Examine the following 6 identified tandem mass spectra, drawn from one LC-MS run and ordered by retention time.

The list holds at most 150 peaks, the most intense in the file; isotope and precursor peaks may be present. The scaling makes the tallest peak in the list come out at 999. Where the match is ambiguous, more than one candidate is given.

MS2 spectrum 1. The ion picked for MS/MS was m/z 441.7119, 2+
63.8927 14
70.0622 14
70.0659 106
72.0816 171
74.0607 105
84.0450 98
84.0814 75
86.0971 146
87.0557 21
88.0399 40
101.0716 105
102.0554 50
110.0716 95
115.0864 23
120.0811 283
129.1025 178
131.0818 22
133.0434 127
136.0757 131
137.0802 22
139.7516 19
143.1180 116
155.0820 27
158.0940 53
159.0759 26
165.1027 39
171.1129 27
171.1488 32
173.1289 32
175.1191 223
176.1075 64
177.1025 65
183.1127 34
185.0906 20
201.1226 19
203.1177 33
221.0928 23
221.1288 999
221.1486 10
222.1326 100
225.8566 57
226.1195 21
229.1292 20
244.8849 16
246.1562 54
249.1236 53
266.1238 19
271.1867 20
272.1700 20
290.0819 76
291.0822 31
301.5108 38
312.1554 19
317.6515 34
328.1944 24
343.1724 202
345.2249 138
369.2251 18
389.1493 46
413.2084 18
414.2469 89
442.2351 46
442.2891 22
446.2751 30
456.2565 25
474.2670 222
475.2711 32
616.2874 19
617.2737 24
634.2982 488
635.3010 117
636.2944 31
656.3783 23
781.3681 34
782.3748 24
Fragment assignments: 72.0816 V immonium, 74.0607 a1+, 84.0450 E-H2O immonium, 102.0554 E immonium, 120.0811 F immonium, 133.0434 C(cam) immonium, 143.1180 int VA-CO, 158.0940 y1-NH3+, 171.1129 int VA, 175.1191 y1+, 221.1288 a2+, 222.1326 a2+ M+1, 229.1292 y2-NH3+, 246.1562 y2+, 249.1236 b2+, 290.0819 int C[+57.0215]E, 291.0822 int C[+57.0215]E M+1, 317.6515 y5++, 328.1944 y3-NH3+, 345.2249 y3+, 389.1493 int C[+57.0215]EV, 456.2565 y4-H2O+, 474.2670 y4+, 475.2711 y4+ M+1, 616.2874 y5-H2O+, 617.2737 y5-NH3+, 634.2982 y5+, 635.3010 y5+ M+1, 781.3681 y6+, 782.3748 y6+ M+1
Rank 1: TFC[+57.0215]EVAR (prob. 0.99)

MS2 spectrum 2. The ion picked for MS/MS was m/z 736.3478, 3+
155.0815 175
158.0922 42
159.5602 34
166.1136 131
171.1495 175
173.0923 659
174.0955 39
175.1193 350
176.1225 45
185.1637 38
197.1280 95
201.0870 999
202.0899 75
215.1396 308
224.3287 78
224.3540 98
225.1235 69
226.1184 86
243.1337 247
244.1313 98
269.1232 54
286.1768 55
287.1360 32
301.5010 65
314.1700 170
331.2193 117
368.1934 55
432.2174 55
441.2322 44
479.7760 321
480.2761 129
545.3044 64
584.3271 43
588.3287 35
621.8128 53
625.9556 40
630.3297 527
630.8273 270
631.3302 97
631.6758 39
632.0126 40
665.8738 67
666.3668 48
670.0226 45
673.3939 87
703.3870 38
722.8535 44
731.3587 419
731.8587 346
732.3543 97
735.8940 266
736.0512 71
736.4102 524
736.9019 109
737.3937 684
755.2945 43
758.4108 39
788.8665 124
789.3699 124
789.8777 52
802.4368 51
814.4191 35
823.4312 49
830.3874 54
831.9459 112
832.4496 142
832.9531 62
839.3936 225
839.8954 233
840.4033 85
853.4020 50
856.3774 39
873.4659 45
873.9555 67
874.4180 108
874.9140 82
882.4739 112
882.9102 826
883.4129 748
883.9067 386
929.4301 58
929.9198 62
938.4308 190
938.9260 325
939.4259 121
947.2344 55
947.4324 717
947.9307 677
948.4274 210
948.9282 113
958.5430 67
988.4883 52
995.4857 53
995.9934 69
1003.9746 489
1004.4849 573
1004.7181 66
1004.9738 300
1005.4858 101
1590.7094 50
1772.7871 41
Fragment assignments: 158.0922 y1-NH3+, 173.0923 a2+, 174.0955 a2+ M+1, 175.1193 y1+, 176.1225 y1+ M+1, 201.0870 b2+, 202.0899 b2+ M+1, 215.1396 int EI-CO, 225.1235 int EI-H2O, 243.1337 int EI, 286.1768 a3+, 287.1360 y2-NH3+, 314.1700 b3+, 432.2174 y3+, 479.7760 y7++, 480.2761 y7++ M+1, 545.3044 y4+, 621.8128 y9-NH3++, 630.3297 y9++, 630.8273 y9++ M+1, 631.3302 y9++ M+2, 673.3939 y5+, 722.8535 y11-NH3++, 731.3587 y11++, 731.8587 y11++ M+1, 732.3543 y11++ M+2, 788.8665 y12++, 789.3699 y12++ M+1, 789.8777 y12++ M+2, 802.4368 y6+, 830.3874 y13-H2O++, 839.3936 y13++, 839.8954 y13++ M+1, 840.4033 y13++ M+2, 882.9102 y14++, 883.4129 y14++ M+1, 883.9067 y14++ M+2, 938.4308 y15-H2O++, 938.9260 y15-NH3++, 939.4259 y15-NH3++ M+1, 947.4324 y15++, 947.9307 y15++ M+1, 948.4274 y15++ M+2, 948.9282 y15++ M+3, 958.5430 y7+, 1003.9746 y16++, 1004.4849 y16++ M+1
Rank 1: AEIESTDSDWDREKLQER (prob. 0.99)

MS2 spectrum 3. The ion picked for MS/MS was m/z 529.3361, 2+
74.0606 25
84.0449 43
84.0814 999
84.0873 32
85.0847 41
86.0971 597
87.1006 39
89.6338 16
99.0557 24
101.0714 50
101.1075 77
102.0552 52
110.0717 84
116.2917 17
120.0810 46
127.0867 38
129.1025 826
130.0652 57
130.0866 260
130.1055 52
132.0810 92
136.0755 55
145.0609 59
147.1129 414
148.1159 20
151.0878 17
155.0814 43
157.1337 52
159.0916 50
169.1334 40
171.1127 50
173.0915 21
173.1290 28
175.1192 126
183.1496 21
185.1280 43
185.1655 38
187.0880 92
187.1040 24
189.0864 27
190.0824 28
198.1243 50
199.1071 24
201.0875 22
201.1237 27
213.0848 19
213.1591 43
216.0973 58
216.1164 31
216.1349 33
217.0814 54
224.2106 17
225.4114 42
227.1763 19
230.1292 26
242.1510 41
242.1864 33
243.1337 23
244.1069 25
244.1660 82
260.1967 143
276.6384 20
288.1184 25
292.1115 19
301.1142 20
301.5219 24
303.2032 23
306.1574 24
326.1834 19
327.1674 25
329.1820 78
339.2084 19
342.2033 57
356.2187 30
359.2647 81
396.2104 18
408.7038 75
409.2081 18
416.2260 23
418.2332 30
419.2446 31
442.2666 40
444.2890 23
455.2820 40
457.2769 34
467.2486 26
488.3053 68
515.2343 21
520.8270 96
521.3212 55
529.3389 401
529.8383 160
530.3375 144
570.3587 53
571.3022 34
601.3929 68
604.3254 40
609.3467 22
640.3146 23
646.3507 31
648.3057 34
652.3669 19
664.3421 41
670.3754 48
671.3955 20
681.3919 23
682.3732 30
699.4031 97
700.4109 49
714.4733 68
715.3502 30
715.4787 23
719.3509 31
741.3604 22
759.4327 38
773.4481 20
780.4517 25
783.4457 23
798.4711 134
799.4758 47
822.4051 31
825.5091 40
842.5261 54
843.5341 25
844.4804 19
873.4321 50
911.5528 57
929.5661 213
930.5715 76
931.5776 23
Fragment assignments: 84.0449 E-H2O immonium, 84.0814 K-NH3 immonium, 85.0847 K-NH3 immonium M+1, 86.0971 L/I immonium, 87.1006 L/I immonium M+1, 101.0714 Q immonium, 101.1075 a1+, 102.0552 E immonium, 129.1025 y1-H2O+, 130.0866 y1-NH3+, 130.1055 y1-H2O+ M+1, 147.1129 y1+, 148.1159 y1+ M+1, 198.1243 b2-H2O+, 199.1071 b2-NH3+, 216.1349 b2+, 242.1864 y2-H2O+, 260.1967 y2+, 326.1834 b3-H2O+, 327.1674 b3-NH3+, 329.1820 int SQL, 342.2033 int IEV, 356.2187 int LIE, 359.2647 y3+, 442.2666 int SQLI, 457.2769 b4+, 488.3053 y4+, 520.8270 prec-NH3++, 570.3587 b5+, 601.3929 y5+, 681.3919 b6-H2O+, 682.3732 b6-NH3+, 699.4031 b6+, 700.4109 b6+ M+1, 714.4733 y6+, 715.4787 y6+ M+1, 780.4517 b7-H2O+, 798.4711 b7+, 799.4758 b7+ M+1, 825.5091 y7-NH3+, 842.5261 y7+, 843.5341 y7+ M+1, 911.5528 b8+, 929.5661 y8+, 930.5715 y8+ M+1, 931.5776 y8+ M+2
Rank 1: KSQLIEVIK (prob. 0.99)

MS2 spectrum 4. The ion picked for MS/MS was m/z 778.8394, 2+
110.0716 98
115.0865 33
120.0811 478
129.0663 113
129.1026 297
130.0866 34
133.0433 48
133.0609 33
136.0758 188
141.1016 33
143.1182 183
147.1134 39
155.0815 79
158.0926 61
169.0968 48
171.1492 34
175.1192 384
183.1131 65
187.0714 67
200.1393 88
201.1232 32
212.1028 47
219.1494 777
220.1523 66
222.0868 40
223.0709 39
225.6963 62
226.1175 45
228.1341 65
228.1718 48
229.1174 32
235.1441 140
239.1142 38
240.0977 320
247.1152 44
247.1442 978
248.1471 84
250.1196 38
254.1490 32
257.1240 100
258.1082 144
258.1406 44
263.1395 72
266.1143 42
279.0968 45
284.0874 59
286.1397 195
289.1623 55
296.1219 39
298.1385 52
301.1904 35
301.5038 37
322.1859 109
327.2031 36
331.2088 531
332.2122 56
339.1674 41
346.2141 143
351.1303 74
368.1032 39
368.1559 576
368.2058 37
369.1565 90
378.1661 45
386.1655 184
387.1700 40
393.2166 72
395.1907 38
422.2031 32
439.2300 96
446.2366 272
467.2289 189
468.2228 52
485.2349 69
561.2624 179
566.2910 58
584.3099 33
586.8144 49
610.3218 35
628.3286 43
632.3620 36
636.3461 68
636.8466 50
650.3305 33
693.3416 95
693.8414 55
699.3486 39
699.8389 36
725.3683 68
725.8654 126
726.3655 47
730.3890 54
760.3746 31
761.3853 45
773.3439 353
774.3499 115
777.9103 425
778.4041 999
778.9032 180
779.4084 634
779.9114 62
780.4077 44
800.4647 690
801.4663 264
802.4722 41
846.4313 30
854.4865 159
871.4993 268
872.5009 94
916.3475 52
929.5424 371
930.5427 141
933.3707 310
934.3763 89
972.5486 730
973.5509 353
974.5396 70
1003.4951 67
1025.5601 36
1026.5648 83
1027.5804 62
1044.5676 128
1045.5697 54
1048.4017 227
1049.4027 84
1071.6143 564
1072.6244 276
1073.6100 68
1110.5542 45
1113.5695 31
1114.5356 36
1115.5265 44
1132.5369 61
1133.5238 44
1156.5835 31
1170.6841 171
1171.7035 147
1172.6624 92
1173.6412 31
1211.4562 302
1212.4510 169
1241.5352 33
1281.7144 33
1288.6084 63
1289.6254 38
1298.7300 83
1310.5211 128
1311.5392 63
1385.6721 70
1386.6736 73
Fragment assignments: 120.0811 F immonium, 133.0433 C(cam) immonium, 136.0758 Y immonium, 158.0926 y1-NH3+, 175.1192 y1+, 219.1494 a2+, 220.1523 a2+ M+1, 247.1442 b2+, 248.1471 b2+ M+1, 331.2088 y3+, 332.2122 y3+ M+1, 346.2141 b3+, 378.1661 y7-H2O++, 446.2366 y4+, 561.2624 y5+, 773.3439 y7+, 774.3499 y7+ M+1, 916.3475 y8-NH3+, 933.3707 y8+, 934.3763 y8+ M+1, 1048.4017 y9+, 1049.4027 y9+ M+1, 1211.4562 y10+, 1212.4510 y10+ M+1, 1310.5211 y11+
Rank 1: VFVYDC[+57.0215]PDDDGVR (prob. 0.99)
Probably co-isolated: GEVVKDPSTIATAIR, 2+, precursor 778.94. Ions: 187.0714 b2+, 286.1397 b3+, 628.3286 b6+, 929.5424 y9+, 1044.5676 y10+, 1172.6624 y11+

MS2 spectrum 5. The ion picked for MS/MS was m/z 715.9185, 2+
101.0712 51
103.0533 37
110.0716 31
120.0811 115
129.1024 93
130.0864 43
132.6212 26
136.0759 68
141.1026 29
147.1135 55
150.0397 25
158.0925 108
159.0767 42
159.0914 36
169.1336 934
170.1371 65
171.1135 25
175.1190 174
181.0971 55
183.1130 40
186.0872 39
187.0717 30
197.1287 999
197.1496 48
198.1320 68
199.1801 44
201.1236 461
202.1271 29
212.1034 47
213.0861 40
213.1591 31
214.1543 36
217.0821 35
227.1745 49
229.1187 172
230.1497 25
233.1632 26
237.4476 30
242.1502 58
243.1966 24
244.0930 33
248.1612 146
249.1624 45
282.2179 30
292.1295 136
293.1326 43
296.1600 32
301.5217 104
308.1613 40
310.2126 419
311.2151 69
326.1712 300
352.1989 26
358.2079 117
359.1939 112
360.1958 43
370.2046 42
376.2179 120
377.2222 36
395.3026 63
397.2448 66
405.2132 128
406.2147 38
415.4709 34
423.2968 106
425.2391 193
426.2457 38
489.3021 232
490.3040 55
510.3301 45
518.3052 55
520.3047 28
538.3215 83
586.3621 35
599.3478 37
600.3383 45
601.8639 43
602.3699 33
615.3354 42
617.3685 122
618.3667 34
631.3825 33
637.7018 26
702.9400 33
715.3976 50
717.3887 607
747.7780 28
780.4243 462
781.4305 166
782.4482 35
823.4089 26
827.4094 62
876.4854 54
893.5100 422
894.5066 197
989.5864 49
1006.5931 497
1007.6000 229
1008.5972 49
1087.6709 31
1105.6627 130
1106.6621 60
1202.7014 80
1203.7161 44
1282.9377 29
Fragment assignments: 101.0712 Q immonium, 129.1024 y1-H2O+, 130.0864 y1-NH3+, 136.0759 Y immonium, 147.1135 y1+, 169.1336 int PV-CO, 170.1371 int PV-CO M+1, 197.1287 int PV, 198.1320 int PV M+1, 199.1801 int IL-CO, 201.1236 a2+, 202.1271 a2+ M+1, 213.1591 int VI, 214.1543 int QI-CO, 227.1745 int IL, 229.1187 b2+, 230.1497 y2-H2O+, 242.1502 int QI, 248.1612 y2+, 249.1624 y2+ M+1, 292.1295 int YQ, 293.1326 int YQ M+1, 308.1613 b3-H2O+, 310.2126 int LPV, 311.2151 int LPV M+1, 326.1712 b3+, 358.2079 y3-H2O+, 359.1939 y3-NH3+, 360.1958 y3-NH3+ M+1, 376.2179 y3+, 377.2222 y3+ M+1, 397.2448 a4+, 405.2132 int LYQ, 406.2147 int LYQ M+1, 423.2968 int LPVI, 425.2391 b4+, 426.2457 b4+ M+1, 489.3021 y4+, 490.3040 y4+ M+1, 510.3301 a5+, 520.3047 b5-H2O+, 538.3215 b5+, 586.3621 int PVILY, 599.3478 y5-H2O+, 600.3383 y5-NH3+, 601.8639 y10++, 602.3699 y10++ M+1, 617.3685 y5+, 618.3667 y5+ M+1, 780.4243 y6+, 781.4305 y6+ M+1, 876.4854 y7-NH3+, 893.5100 y7+, 894.5066 y7+ M+1, 1006.5931 y8+, 1007.6000 y8+ M+1, 1008.5972 y8+ M+2, 1105.6627 y9+, 1106.6621 y9+ M+1, 1202.7014 y10+
Rank 1: DLPVILYQIQTK (prob. 0.99)

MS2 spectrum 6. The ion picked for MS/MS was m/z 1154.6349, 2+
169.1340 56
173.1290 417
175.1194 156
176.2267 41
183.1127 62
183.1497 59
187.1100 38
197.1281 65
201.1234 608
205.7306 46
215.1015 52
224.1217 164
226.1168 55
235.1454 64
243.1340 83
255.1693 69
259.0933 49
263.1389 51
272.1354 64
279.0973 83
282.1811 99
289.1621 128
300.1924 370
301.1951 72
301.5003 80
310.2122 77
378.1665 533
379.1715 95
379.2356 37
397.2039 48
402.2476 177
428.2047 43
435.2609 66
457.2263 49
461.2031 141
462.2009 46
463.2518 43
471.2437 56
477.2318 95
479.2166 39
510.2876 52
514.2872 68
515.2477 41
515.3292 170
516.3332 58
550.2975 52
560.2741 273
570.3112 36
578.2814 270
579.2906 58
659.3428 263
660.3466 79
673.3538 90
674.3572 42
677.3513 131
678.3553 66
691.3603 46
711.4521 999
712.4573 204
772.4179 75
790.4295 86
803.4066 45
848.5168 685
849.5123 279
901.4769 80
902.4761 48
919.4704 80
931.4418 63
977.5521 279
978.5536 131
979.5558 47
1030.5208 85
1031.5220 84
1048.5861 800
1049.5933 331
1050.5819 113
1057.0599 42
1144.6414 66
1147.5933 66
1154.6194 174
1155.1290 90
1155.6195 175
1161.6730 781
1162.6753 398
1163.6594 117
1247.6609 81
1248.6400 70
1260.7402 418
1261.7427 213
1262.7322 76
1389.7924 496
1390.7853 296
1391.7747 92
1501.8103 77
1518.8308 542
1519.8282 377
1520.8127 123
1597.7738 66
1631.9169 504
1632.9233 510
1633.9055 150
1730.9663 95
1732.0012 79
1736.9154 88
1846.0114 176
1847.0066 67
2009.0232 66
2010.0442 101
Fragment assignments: 169.1340 int PV-CO, 173.1290 a2+, 175.1194 y1+, 183.1127 b2-H2O+, 197.1281 int PV, 201.1234 b2+, 215.1015 int DV, 235.1454 int VY-CO, 243.1340 int LE, 259.0933 int EE, 263.1389 int VY, 272.1354 y2-NH3+, 279.0973 int YD, 282.1811 b3-H2O+, 289.1621 y2+, 300.1924 b3+, 301.1951 b3+ M+1, 310.2122 int PVL, 378.1665 int VYD, 379.1715 int VYD M+1, 402.2476 y3+, 435.2609 a4+, 457.2263 int DVLE, 463.2518 b4+, 471.2437 int VLEE, 477.2318 int VVYD, 515.3292 y4+, 516.3332 y4+ M+1, 560.2741 b5-H2O+, 578.2814 b5+, 659.3428 b6-H2O+, 660.3466 b6-H2O+ M+1, 677.3513 b6+, 678.3553 b6+ M+1, 711.4521 y6+, 712.4573 y6+ M+1, 772.4179 b7-H2O+, 790.4295 b7+, 848.5168 y7+, 901.4769 b8-H2O+, 902.4761 b8-H2O+ M+1, 919.4704 b8+, 977.5521 y8+, 978.5536 y8+ M+1, 979.5558 y8+ M+2, 1030.5208 b9-H2O+, 1031.5220 b9-H2O+ M+1, 1048.5861 y9+, 1049.5933 y9+ M+1, 1144.6414 y10-NH3+, 1147.5933 b10+, 1161.6730 y10+, 1162.6753 y10+ M+1, 1260.7402 y11+, 1261.7427 y11+ M+1, 1389.7924 y12+, 1390.7853 y12+ M+1, 1501.8103 y13-NH3+, 1518.8308 y13+, 1519.8282 y13+ M+1, 1631.9169 y14+, 1632.9233 y14+ M+1, 1730.9663 y15+, 1846.0114 y16+, 1847.0066 y16+ M+1
Rank 1: TVVYDVLEEVIAEHPVLLNR (prob. 0.99)

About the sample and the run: Derived from Streptomyces peucetius subsp. caesius. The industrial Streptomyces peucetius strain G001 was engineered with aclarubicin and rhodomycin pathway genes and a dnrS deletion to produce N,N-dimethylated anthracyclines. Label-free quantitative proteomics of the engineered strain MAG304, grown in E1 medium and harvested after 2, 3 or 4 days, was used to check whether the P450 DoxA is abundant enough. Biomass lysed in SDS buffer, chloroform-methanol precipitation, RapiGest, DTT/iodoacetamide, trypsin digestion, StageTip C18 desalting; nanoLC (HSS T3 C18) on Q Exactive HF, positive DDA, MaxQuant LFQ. The digesting enzyme was trypsin. MS/MS on Q Exactive HF, fragmentation by HCD.